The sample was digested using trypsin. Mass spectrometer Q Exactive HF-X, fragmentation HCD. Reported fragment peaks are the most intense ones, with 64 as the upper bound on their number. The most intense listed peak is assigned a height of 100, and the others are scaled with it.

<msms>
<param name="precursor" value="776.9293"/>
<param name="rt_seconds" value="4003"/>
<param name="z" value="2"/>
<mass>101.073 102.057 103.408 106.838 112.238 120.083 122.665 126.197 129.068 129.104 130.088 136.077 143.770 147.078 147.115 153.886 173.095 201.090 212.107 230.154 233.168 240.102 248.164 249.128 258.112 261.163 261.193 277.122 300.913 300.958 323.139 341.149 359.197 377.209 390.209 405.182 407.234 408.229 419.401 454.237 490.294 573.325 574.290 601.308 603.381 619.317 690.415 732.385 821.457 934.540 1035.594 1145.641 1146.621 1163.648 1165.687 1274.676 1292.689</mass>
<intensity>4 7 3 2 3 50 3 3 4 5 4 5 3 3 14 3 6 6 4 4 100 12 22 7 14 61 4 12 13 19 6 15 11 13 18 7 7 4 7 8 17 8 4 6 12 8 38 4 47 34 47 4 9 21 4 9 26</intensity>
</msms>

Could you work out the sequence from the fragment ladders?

The neutral mass calculated from the precursor m/z 776.9293 and charge 2+ is 1551.844 Da.

In the y series, reading runs from the C-terminus and begins at water plus a proton (19.018):
y1 147.115: +128.097 = K
y2 248.164: +101.049 = T
y3 377.209: +129.045 = E
y4 490.294: +113.085 = L/I
y5 603.381: +113.087 = L/I
y6 690.415: +87.034 = S
y7 821.457: +131.042 = M
y8 934.540: +113.083 = L/I
y9 1035.594: +101.054 = T
y10 1163.648: +128.054 = Q
y11 1292.689: +129.041 = E
How far from the last y ion to MH+? 260.16 = a gap that could be F + L/I

b series read N-terminus first; origin at a proton (1.007):
b2 261.163: +260.156 = a gap that could be F + L/I
b3 390.209: +129.046 = E
b5 619.317: +229.108 = a gap that could be Q + T

Putting the steps together: <260.156>EQTLMSLLETK. This is not a full sequence. L = Leu or Ile.

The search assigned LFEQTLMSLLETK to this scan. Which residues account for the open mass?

Gap 260.156 -> LF (260.152)
Calculated mass 1551.822 Da; observed 1551.844 Da.

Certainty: 0.99
Annotation:
Q immonium	101.07
E immonium	102.06
F immonium	120.08
y1-H2O	129.10
y1-NH3	130.09
y1	147.12
y2-H2O	230.15
a2	233.17
int EQ-H2O	240.10
y2	248.16
int FE-CO	249.13
int EQ	258.11
b2	261.16
int FE	277.12
y3-H2O	359.20
y3	377.21
b3	390.21
int FEQ	405.18
y4	490.29
y10-H2O²⁺	573.33
b5-H2O	601.31
y5	603.38
b5	619.32
y6	690.42
y7	821.46
y8	934.54
y9	1035.59
y10-H2O	1145.64
y10-NH3	1146.62
y10	1163.65
y11-H2O	1274.68
y11	1292.69